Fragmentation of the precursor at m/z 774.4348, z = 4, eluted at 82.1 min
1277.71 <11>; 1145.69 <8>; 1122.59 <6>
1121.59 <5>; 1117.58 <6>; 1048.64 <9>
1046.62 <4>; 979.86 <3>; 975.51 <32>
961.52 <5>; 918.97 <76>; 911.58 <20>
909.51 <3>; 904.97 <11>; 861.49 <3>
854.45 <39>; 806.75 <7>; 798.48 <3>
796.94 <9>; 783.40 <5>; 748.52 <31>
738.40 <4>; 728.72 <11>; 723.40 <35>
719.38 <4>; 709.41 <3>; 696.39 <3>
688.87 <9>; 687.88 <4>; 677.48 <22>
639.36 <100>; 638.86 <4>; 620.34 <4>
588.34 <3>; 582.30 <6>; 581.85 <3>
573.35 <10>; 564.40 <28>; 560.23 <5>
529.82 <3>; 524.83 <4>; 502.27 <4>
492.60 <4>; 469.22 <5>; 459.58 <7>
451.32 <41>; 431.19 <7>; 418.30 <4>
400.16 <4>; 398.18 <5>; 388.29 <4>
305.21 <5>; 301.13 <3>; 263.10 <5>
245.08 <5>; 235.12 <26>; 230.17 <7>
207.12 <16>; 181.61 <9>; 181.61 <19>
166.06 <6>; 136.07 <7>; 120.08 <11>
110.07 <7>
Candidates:
* (+304.21)-GSRPLLSFDPAFDELPHYALLK(+304.21): secure
Elemental formula: C133[13C]14H226N30[15N]4O38 | Calculated mass: 3093.7148 Da | Intensity explained: 80% | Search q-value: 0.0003 | Protein: Ribosome biogenesis protein BRX1 homolog (BRIX1, Q8TDN6)
Identified fragments: imm H (110.07) | imm F (120.08) | imm Y (136.07) | internal PH-CO (207.12) | internal PH (235.12) | internal DE (245.08) | internal FD (263.10) | internal HY (301.13) | tag ion (305.21) | internal PHY (398.18) | internal FDPA (431.19) | y1 (451.32) | internal PHYA (469.22) | y6++ (524.83) | internal PAFDE (560.23) | y2 (564.40) | y7++ (573.35) | b8++ (581.85) | internal PHYAL (582.30) | b3-NH3 (588.34) | b9++ (639.36) | y3 (677.48) | b10++ (687.88) | b11++ (723.40) | b17+++ (728.72) | y4 (748.52) | b12++ (796.94) | b5-NH3 (798.48) | b19+++ (806.75) | b13++ (854.45) | y13++ (909.51) | y5 (911.58) | b14++ (918.97) | b15++ (975.51) | y6 (1048.64) | y7 (1145.69) | b9 (1277.71)

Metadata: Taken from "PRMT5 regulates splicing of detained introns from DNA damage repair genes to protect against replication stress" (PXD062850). Organism: Homo sapiens. Experimental condition: material: Merkel cell carcinoma cells. The enzyme used for digestion was trypsin. Tandem mass spectra were obtained on Orbitrap Eclipse by means of HCD fragmentation.